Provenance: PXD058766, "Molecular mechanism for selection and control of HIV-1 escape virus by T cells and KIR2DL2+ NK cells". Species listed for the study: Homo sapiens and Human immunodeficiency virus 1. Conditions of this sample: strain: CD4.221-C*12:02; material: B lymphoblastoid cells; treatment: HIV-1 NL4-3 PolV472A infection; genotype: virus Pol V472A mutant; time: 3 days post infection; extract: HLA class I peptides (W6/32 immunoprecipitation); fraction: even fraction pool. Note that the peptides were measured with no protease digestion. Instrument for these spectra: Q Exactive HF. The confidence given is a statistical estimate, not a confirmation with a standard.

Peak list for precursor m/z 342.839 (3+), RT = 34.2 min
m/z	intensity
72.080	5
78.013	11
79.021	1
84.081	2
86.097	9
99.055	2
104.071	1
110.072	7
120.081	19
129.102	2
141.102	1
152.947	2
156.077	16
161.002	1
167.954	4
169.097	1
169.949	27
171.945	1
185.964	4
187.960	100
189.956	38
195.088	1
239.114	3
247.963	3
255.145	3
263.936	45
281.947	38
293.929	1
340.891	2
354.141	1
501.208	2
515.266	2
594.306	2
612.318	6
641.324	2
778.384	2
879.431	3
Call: FTHDASLVH (99%)
Mods: none | Monoisotopic mass: 1025.4930 Da | Bond coverage: 6 of 8 | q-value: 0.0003 | From protein: TSC22 domain family protein 4 (TSC22D4, Q9Y3Q8) | Residues: 269-277 | Species: Homo sapiens | Neutral mass: 1025.495 Da
Labelled peaks:
72.080	5	immonium V
78.013	11	n/a
79.021	1	n/a
84.081	2	n/a
86.097	9	immonium L/I
99.055	2	n/a
104.071	1	n/a
110.072	7	immonium H
120.081	19	immonium F
129.102	2	n/a
141.102	1	n/a
152.947	2	n/a
156.077	16	y1
161.002	1	n/a
167.954	4	n/a
169.097	1	n/a
169.949	27	n/a
171.945	1	n/a
185.964	4	n/a
187.960	100	n/a
189.956	38	n/a
195.088	1	n/a
239.114	3	n/a
247.963	3	n/a
255.145	3	y2
263.936	45	n/a
281.947	38	n/a
293.929	1	n/a
340.891	2	n/a
354.141	1	n/a
501.208	2	b4
515.266	2	n/a
594.306	2	n/a
612.318	6	n/a
641.324	2	y6
778.384	2	y7
879.431	3	y8